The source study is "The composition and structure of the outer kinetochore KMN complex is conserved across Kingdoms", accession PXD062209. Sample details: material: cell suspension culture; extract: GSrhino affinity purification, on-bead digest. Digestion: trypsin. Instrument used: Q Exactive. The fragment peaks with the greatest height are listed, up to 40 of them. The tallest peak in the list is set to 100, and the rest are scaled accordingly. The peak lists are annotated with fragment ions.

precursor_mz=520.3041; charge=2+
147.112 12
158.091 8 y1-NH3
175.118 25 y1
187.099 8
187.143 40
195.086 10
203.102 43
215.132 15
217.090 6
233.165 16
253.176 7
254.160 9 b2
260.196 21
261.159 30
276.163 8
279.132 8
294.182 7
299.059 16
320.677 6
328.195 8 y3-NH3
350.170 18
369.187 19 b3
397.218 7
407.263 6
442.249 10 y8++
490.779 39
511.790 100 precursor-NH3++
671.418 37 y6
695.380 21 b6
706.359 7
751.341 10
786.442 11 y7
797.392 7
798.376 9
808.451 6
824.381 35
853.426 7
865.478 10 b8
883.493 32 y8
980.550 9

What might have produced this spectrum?
1) RPDNLVLGR, probability 99%